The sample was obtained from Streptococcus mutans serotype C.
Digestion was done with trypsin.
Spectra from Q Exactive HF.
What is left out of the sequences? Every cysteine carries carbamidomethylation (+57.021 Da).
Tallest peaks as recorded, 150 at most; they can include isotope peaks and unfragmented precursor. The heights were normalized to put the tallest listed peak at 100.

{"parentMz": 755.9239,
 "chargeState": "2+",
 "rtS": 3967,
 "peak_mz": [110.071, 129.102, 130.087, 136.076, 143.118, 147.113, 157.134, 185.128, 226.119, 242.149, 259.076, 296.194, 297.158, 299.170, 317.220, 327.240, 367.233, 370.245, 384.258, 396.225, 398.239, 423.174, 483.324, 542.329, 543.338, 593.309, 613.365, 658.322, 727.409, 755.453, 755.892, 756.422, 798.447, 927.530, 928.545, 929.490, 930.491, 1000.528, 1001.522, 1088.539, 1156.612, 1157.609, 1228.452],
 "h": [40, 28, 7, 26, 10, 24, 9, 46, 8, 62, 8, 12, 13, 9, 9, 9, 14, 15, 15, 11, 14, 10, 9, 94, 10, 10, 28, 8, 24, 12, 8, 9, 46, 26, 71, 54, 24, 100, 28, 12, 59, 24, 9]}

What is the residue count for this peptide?
16 residues long.

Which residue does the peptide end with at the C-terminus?
The residue is lysine (K).

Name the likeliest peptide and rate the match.
1. LAGLGVAMANAPQAVK - 99%

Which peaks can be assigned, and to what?
y10: 1000.528
y5: 542.329
b3: 242.149
y12: 1156.612
y9: 929.490
y8: 798.447
b2: 185.128
y1-H2O: 129.102
y6: 613.365
y12 isotope: 1157.609
y9 isotope: 930.491
y1: 147.113
y7: 727.409
APQ internal: 297.158
PQAV internal: 396.225
a2: 157.134
QAV internal: 299.170
y3: 317.220
PQ internal: 226.119
y1-NH3: 130.087

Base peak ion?
It is y10 at m/z 1000.528: the last 10 residues (AMANAPQAVK), charge 1+.